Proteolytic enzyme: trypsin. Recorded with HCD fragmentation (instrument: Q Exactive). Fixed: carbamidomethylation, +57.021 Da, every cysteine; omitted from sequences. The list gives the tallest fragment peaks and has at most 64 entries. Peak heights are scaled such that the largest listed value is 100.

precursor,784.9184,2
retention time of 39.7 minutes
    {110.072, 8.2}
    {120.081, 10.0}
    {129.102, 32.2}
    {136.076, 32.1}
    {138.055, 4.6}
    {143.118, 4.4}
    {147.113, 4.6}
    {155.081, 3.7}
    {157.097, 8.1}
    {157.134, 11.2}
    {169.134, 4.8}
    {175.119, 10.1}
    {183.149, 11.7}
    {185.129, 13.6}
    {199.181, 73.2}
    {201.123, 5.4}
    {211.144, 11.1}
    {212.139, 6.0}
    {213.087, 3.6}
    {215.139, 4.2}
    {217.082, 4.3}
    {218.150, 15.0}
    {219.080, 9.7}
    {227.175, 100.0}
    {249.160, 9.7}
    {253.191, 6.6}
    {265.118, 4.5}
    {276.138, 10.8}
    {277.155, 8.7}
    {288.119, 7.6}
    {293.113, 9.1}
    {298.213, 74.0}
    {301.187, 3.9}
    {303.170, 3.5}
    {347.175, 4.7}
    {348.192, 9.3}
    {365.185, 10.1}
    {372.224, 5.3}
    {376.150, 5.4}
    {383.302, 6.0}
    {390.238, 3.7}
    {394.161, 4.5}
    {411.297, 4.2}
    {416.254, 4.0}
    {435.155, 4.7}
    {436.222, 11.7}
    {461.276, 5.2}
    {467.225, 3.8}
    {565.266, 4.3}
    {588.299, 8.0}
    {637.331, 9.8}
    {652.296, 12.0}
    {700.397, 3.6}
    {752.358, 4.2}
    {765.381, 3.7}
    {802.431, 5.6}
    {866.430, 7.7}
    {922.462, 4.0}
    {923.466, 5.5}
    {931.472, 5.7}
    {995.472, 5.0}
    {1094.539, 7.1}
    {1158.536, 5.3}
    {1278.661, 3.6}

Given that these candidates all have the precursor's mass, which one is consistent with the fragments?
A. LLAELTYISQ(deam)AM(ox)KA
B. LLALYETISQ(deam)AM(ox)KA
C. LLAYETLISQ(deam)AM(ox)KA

Option B: LLALYETISQ(deam)AM(ox)KA. Matched fragment ions of the b and y series: 8 for A, 12 for B and 9 for C.

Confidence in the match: secure, 99%
Fragment ions: 136.076 Imm-Y | 157.134 internal LA-CO | 185.129 internal LA | 199.181 a2 | 201.123 y2-NH3 | 215.139 internal TI | 217.082 internal SQ(deam) | 218.150 y2 | 219.080 internal AM(ox) | 227.175 b2 | 249.160 internal LY-CO | 265.118 internal YE-CO | 276.138 internal M(ox)K | 277.155 internal LY | 288.119 internal SQ(deam)A | 293.113 internal YE | 298.213 b3 | 301.187 y3-CH4SO | 347.175 y3-H2O | 348.192 internal ALY | 365.185 y3 | 372.224 y4-CH4SO | 376.150 internal YET-H2O | 383.302 a4 | 394.161 internal YET | 411.297 b4 | 435.155 internal SQ(deam)AM(ox) | 436.222 y4 | 461.276 internal LALY | 565.266 y5 | 588.299 y6-CH4SO | 652.296 y6 | 765.381 y7 | 802.431 y8-CH4SO | 866.430 y8 | 931.472 y9-CH4SO | 995.472 y9 | 1094.539 y10-CH4SO | 1158.536 y10 | 1278.661 y12-CH4SO